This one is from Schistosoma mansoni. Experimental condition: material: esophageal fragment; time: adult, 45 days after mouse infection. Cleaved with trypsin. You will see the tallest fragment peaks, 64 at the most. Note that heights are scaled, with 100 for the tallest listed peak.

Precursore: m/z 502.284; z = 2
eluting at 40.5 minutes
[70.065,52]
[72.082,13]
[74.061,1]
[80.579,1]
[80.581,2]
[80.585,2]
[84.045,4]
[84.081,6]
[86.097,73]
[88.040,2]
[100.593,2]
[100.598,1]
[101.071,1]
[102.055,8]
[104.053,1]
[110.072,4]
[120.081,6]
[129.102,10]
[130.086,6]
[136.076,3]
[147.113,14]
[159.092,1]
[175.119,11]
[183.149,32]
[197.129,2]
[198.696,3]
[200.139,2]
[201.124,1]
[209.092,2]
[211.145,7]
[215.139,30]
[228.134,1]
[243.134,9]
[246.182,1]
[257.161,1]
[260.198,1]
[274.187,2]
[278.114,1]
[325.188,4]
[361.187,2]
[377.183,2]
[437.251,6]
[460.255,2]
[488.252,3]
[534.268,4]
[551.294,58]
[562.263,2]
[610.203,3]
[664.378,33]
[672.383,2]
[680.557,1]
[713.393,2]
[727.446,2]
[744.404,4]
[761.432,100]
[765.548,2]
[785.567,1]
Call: LEPINYVR
Confidence in the match: 99%
Chemical formula: C46H74N12O13
Theoretical neutral mass: 1002.5498 Da
Intensity explained: 84%
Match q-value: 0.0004
Peak assignments: 70.065 is immonium P | 72.082 is immonium V | 84.045 is immonium E-H2O | 86.097 is immonium L/I | 102.055 is immonium E | 136.076 is immonium Y | 175.119 is y1 | 183.149 is internal PI-CO | 200.139 is internal IN-CO | 211.145 is internal PI | 215.139 is a2 | 228.134 is internal IN | 243.134 is b2 | 257.161 is y2-NH3 | 274.187 is y2 | 278.114 is internal NY | 325.188 is internal PIN | 377.183 is internal NYV | 437.251 is y3 | 488.252 is internal PINY | 534.268 is y4-NH3 | 551.294 is y4 | 664.378 is y5 | 744.404 is y6-NH3 | 761.432 is y6